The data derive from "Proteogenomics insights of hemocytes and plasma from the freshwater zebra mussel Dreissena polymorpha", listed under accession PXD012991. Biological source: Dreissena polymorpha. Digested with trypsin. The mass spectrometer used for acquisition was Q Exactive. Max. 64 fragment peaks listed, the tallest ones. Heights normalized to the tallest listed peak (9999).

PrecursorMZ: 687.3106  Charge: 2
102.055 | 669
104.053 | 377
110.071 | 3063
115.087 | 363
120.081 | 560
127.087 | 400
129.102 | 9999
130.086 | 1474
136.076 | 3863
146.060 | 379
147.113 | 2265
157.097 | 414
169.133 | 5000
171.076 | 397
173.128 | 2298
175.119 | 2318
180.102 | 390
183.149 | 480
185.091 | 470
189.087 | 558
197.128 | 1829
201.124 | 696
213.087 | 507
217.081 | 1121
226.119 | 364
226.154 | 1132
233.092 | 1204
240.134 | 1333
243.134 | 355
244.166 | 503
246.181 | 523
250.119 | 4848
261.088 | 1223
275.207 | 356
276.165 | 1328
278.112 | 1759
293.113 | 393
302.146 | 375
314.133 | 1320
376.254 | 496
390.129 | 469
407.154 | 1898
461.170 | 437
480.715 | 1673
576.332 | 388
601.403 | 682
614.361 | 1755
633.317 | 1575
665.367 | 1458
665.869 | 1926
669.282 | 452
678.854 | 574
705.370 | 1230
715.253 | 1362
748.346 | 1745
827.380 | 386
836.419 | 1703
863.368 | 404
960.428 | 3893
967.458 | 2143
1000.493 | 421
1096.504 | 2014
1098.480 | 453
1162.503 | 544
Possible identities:
* NYEMMEAEKTK, probability 98%
Molecular formula: C57H92N14O21S2 | Precursor mass error: +4.6 ppm | Intensity explained: 43% | Bonds covered: 7 of 10 | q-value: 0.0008 | Precursor neutral mass: 1372.607 Da
Interpreted peaks: {"102.055": "imm E", "104.053": "imm M", "129.102": "y1-H2O", "130.086": "y1-NH3", "136.076": "imm Y", "147.113": "y1", "250.119": "a2", "261.088": "b2-NH3", "278.112": "b2", "376.254": "y3", "390.129": "b3-NH3", "407.154": "b3", "461.170": "internal MEAE", "576.332": "y5", "705.370": "y6", "836.419": "y7", "967.458": "y8", "1096.504": "y9"}